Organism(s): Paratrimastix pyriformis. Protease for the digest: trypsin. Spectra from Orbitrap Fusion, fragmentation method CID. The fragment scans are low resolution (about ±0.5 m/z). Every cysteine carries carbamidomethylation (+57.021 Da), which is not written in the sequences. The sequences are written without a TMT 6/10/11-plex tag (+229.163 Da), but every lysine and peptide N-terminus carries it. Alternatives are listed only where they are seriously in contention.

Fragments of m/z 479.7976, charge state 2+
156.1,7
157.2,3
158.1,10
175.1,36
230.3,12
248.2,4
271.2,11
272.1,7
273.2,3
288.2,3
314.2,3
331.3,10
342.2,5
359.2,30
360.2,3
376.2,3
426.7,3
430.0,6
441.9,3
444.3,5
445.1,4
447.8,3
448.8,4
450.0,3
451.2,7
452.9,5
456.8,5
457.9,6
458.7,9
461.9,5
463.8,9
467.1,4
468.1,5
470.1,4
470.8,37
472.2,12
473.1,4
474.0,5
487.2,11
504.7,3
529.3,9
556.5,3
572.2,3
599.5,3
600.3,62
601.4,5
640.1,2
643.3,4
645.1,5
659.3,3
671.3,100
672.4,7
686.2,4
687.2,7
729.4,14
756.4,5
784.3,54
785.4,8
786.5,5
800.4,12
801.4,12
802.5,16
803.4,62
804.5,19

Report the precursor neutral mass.
957.581 Da, the result of (m/z minus 1.00728) times 2.

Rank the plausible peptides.
1. ELGAALR, probability 95%

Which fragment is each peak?
y1-17 158.1, y1 175.1, y2-17 271.2, y2 288.2, a1 331.3, y3-17 342.2, b1 or y3 359.2, a2 444.3, prec-18^2+ 470.8, b2 472.2, b2 isotope 473.1, y5 487.2, b3 529.3, y6 600.3, y6 isotope 601.4, b5 671.3, b5 isotope 672.4, a6 756.4, b6 784.3, b6 isotope 785.4

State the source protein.
Importin subunit alpha (PAPYR_3162, A0ABQ8UMY3), residues 349 to 355.

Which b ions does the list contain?
b2, b3, b5 and b6.